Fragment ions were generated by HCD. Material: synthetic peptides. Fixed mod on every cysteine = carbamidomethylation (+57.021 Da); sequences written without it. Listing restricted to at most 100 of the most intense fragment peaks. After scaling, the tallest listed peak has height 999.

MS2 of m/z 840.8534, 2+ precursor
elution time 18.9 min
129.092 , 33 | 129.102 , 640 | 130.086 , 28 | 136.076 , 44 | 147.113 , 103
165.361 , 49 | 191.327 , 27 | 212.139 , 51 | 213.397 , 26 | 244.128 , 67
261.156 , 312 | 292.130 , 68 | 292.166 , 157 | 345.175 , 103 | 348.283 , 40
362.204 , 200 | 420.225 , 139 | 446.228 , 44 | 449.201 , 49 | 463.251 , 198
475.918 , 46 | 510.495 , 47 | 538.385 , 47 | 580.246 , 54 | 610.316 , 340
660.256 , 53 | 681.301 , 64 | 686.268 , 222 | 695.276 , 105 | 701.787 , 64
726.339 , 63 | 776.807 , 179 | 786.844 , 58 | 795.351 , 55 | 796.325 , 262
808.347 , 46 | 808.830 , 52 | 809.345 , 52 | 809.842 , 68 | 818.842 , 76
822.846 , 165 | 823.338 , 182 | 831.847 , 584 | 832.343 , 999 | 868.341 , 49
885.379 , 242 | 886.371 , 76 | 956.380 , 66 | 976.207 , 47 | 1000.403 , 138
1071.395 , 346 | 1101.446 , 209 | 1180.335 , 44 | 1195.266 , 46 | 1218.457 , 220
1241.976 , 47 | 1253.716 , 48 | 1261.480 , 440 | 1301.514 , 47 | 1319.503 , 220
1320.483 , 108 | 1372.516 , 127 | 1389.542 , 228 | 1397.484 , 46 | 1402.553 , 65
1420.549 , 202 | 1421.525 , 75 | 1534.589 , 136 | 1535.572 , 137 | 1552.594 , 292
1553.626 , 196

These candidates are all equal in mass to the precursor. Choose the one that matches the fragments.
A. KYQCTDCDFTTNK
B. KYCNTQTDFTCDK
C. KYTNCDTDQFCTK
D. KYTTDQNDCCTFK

Answer: A

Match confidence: very strong
Labelled peaks: precursor-NH3++ at 832.34, y1-H2O at 129.10, precursor-H2O++ at 831.85, y10 at 1261.48, b8 at 1071.40, y5 at 610.32, y2 at 261.16, y12 at 1552.59, b6 at 796.33, y7 at 885.38, y11 at 1389.54, y11-H2O++ at 686.27, b10 at 1319.50, b9 at 1218.46, y9 at 1101.45, b11 at 1420.55, y3 at 362.20, y4 at 463.25, y12++ at 776.81, b2 at 292.17, b3 at 420.23, y8 at 1000.40, y12-NH3 at 1535.57, b12 at 1534.59, y11-NH3 at 1372.52, y11++ at 695.28, y1 at 147.11, y3-NH3 at 345.18, int YQ at 292.13, y2-NH3 at 244.13, b11-H2O at 1402.55, b5 at 681.30, b10++ at 660.26, y4-NH3 at 446.23, immonium Y at 136.08, y1-NH3 at 130.09